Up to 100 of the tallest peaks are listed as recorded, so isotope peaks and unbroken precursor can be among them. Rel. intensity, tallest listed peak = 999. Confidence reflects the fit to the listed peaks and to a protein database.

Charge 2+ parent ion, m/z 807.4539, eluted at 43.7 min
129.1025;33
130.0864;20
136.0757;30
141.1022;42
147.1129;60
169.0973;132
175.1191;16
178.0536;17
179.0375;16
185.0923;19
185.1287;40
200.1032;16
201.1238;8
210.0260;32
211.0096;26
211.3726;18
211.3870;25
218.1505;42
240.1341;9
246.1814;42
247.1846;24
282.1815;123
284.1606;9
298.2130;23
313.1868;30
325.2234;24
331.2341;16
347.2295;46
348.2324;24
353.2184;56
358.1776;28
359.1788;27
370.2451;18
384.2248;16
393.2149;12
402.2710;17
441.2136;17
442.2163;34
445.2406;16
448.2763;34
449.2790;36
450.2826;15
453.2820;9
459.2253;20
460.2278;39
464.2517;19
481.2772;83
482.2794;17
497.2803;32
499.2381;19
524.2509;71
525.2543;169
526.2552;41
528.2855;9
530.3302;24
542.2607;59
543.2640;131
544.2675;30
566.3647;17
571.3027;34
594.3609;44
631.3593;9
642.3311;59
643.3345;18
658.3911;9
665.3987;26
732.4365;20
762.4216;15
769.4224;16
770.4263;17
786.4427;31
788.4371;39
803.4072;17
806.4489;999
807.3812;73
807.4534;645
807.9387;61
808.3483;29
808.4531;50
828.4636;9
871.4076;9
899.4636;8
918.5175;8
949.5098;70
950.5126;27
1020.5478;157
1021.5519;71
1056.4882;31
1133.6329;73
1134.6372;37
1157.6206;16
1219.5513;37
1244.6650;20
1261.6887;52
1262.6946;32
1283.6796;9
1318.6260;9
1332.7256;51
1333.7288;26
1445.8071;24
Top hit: PALAQIAYQQGAAIAK
ID confidence: 99%
Modifications: none
Elemental formula: C73H120N20O21
Mass error: -0.3 ppm
Matched intensity: 45%
Bond coverage: 13 of 15
From protein: NADH dehydrogenase (ndh, P74614)
Neutral mass: 1612.893 Da
Order not fixed by the main ion series: P1-A2, G11-A12
Marked peaks: y1-H2O 129.1025, y1-NH3 130.0864, Y immonium 136.0757, a2 141.1022, y1 147.1129, b2 169.0973, int. AL 185.1287, int. AQ 200.1032, y2-NH3 201.1238, y2 218.1505, b3 282.1815, int. LAQ 313.1868, a4 325.2234, y3 331.2341, b4 353.2184, int. ALAQ 384.2248, y4 402.2710, a5 453.2820, b5-NH3 464.2517, b5 481.2772, b5 isotope 482.2794, y6 530.3302, a6 566.3647, b6 594.3609, y7 658.3911, b7 665.3987, y8-NH3 769.4224, y8 786.4427, prec 2+ 807.4534, b8 828.4636, y9 949.5098, y9 isotope 950.5126, y10 1020.5478, y10 isotope 1021.5519, y11 1133.6329, y11 isotope 1134.6372, y12-NH3 1244.6650, y12 1261.6887, y12 isotope 1262.6946, b13 1283.6796, y13 1332.7256, y13 isotope 1333.7288, y14 1445.8071

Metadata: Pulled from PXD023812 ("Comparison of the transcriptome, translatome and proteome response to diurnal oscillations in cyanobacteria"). Sampled organism(s): Synechocystis sp. PCC 6803 substr. GT-I. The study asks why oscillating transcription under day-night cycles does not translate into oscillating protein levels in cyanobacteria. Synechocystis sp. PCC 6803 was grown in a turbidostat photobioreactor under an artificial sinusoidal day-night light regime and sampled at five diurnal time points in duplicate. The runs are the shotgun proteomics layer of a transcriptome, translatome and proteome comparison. enzyme=trypsin. MS instrument: Q Exactive HF | fragmentation: HCD.